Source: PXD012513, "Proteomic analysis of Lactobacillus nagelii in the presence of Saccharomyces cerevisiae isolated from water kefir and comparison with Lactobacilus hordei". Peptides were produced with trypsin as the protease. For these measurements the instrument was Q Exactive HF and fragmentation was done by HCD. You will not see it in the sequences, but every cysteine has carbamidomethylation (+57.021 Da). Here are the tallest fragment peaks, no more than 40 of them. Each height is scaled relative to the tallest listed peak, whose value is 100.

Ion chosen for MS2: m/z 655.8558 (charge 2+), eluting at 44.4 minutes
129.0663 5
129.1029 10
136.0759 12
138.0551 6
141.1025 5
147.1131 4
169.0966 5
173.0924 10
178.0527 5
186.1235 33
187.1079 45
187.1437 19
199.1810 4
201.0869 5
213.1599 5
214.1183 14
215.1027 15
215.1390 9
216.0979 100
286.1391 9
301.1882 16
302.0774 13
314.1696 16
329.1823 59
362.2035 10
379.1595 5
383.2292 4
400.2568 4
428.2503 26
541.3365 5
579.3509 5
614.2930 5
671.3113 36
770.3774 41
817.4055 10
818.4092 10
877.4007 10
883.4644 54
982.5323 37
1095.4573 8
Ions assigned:
y1: 147.11
y4: 362.20
y6: 614.29
y7: 671.31
y8: 770.38
y9: 883.46
y10: 982.53
b2: 216.10
b3: 329.18
b4: 428.25
b5: 541.34
y1-H2O: 129.10
a3: 301.19
a4: 400.26
internal AG: 129.07
internal IV: 213.16
What it could be:
1) TNIVIVGHDAGSK [99%]
Chemical formula: C56H95N17O19
Error: -1.5 ppm
Explained intensity: 60%
Bonds covered: 8 of 12
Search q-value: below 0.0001
Source protein: DNA ligase (ligA, A0A3S6QMN4)
Species: Liquorilactobacillus hordei